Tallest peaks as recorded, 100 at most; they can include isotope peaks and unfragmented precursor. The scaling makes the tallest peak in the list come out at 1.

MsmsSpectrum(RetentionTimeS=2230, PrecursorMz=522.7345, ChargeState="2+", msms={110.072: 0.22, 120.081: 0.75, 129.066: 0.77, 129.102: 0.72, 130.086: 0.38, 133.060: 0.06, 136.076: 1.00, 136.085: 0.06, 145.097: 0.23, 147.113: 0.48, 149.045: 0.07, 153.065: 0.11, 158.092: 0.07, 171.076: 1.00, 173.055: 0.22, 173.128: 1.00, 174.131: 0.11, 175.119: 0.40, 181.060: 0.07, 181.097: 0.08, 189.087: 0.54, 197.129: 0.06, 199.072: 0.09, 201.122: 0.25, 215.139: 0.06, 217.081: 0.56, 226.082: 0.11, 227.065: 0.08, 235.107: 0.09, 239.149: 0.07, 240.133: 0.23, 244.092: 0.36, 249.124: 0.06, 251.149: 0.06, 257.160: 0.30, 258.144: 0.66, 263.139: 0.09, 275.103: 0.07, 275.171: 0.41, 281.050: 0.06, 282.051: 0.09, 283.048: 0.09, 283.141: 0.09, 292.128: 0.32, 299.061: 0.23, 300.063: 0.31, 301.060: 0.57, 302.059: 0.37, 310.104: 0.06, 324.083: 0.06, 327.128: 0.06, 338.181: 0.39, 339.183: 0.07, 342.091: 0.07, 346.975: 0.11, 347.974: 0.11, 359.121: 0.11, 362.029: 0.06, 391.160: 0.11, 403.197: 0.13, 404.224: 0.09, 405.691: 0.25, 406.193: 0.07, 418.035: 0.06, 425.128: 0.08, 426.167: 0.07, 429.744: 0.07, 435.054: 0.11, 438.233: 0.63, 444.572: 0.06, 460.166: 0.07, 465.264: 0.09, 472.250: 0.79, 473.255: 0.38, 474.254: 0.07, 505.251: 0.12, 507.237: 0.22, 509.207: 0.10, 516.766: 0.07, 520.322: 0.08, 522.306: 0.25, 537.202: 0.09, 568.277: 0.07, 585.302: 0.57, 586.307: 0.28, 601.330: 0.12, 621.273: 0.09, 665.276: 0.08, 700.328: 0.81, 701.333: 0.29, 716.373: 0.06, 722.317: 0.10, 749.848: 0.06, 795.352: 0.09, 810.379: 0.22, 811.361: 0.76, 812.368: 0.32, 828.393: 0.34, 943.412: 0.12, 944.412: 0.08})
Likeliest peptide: TDQDFYQK (99%)
PTMs: none; Mass error: -1.5 ppm; Intensity explained: 47%; Backbone bonds with an ion: 7 of 7; Protein: G protein-coupled receptor kinase 6 (GRK6, P43250); Protein positions: 494-501; Organism: Homo sapiens; Measured neutral mass: 1043.454 Da; Residues whose order the peaks leave open: none
Fragment assignments: immonium F (120.081), y1-18 (129.102), y1-17 (130.086), immonium Y (136.076), y1 (147.113), a2 (189.087), b2-18 (199.072), b2 (217.081), y2-18 (257.160), y2-17 (258.144), y2 (275.171), b3-18 (327.128), int DQD (359.121), int QDF (391.160), y6-18^2 (405.691), y6-18^2 M+1 (406.193), int DFY (426.167), y3 (438.233), b4 (460.166), y4-17 (568.277), y4 (585.302), y4 M+1 (586.307), y5 (700.328), y5 M+1 (701.333), y6-18 (810.379), y6-17 (811.361), y6-17 M+1 (812.368), y6 (828.393), y7 (943.412), y7 M+1 (944.412)

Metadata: Sampled organism(s): Homo sapiens. Ion dissociation was performed by HCD.